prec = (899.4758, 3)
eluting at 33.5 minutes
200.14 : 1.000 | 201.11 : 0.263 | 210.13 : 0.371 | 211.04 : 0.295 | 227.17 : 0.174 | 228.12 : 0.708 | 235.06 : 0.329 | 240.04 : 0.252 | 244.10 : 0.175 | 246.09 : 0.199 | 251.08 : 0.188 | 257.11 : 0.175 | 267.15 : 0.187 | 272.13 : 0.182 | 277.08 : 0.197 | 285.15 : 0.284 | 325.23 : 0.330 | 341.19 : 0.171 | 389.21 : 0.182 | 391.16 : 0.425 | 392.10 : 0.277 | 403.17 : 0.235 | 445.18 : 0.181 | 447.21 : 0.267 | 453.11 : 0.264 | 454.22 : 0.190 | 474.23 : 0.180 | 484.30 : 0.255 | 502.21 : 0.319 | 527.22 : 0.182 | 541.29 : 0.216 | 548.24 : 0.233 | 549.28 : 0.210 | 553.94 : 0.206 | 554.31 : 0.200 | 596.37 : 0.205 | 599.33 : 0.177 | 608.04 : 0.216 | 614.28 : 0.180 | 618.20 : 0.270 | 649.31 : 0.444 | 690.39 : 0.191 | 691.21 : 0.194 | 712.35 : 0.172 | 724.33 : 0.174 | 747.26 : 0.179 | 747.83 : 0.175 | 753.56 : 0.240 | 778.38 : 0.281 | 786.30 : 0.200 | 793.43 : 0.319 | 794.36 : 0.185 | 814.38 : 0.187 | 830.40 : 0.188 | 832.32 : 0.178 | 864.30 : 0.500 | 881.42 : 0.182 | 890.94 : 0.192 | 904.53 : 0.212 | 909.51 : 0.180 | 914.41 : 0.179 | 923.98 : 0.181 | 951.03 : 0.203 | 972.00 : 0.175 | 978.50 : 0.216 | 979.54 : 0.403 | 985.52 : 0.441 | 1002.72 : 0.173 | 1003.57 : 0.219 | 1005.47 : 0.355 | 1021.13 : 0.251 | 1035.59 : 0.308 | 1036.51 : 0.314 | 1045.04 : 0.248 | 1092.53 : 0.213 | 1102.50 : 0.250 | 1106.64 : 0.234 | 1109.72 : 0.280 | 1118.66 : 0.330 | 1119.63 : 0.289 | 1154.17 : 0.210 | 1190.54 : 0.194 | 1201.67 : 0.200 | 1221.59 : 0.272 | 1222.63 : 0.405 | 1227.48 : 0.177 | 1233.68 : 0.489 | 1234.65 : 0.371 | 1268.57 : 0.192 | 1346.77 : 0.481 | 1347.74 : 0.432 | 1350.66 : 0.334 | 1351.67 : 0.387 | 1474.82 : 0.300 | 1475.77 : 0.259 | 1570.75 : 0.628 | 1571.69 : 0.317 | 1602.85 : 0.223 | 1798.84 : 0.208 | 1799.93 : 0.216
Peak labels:
y_4 447.21
y_5 +T 548.24
y_8 +ENL 904.53
y_9 +T 1005.47
y_10 +L 1118.66
y_11 +D 1233.68
y_12 +L 1346.77
y_13 +K 1474.82
y_14 +Q 1602.85
y_18++ 979.54
y_19++ +M 1045.04
b_2 +NI 228.12
b_3 +Y 391.16
b_11 1222.63
b_12 +K 1350.66
b_2-H2O 210.13
b_4-NH3 445.18
b_8-NH3 881.42
a_2 200.14
a_6 712.35
y_10 isotope 1119.63
y_11 isotope 1234.65
y_12 isotope 1347.74
y_13 isotope 1475.77
Proposed sequence: NIYAFMGTPVQKLDLTENLTGSKR
ID confidence: 0.99
Modified residues: none
Calculated monoisotopic mass: 2695.4003 Da
Error: +1.9 ppm
Bond coverage: 13 of 23
From protein: Proliferation marker protein Ki-67 (MKI67, P46013)
Position in protein: 1550-1573
Species: Homo sapiens
Neutral mass: 2695.406 Da
Order not shown by the fragments: N1-I2, A4-F5, G7-V10, E17-L19, G21-R24

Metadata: The sample was taken from Homo sapiens. Proximity labeling with split TurboID in HEK293A cells co-transfected with NTD-RRP1B and CTD-PP1g, labeled with biotin for 4 h, to identify proteins near the RRP1B–PP1γ complex. Biotinylated proteins were affinity-purified and either digested on-bead or separated by SDS-PAGE. Sample details: strain: HEK293A; material: cells; genotype: co-transfected NTD-RRP1B and CTD-PP1g split TurboID; treatment: biotin labeling; time: 4 h biotin labeling; extract: streptavidin affinity purification, on-bead digestion. The protein sample was treated with trypsin for digestion. Instrument = LTQ Orbitrap; fragmentation = HCD. MS2 resolution: low (0.5 m/z tolerance).